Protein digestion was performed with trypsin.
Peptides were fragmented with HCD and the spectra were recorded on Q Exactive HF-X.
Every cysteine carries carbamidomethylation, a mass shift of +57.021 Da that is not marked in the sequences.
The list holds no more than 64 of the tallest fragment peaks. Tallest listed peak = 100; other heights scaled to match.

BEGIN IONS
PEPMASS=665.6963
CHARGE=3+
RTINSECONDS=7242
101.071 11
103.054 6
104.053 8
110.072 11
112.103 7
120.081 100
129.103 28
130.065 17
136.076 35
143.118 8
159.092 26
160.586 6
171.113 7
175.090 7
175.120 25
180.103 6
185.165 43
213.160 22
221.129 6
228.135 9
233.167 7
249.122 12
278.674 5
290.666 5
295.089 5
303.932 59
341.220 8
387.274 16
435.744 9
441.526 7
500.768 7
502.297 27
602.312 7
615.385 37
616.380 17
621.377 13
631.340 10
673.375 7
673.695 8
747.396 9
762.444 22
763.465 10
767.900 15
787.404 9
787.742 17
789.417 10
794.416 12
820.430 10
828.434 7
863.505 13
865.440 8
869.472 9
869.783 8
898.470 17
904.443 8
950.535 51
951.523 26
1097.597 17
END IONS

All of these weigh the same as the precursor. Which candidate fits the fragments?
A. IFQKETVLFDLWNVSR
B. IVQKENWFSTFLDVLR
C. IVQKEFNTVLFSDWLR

Select B (IVQKENWFSTFLDVLR). The counts of b and y ions that match are 2 for A, 12 for B and 3 for C.

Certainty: firm
Matched peaks: Q immonium = 101.071 | F immonium = 120.081 | W immonium = 159.092 | y1 = 175.120 | a2 = 185.165 | b2 = 213.160 | internal-TF-CO = 221.129 | internal-VQ = 228.135 | internal-TF = 249.122 | b3 = 341.220 | y3 = 387.274 | y4 = 502.297 | y5 = 615.385 | b12 2+ = 747.396 | y6 = 762.444 | y7 = 863.505 | b7 = 898.470 | y8 = 950.535 | y9 = 1097.597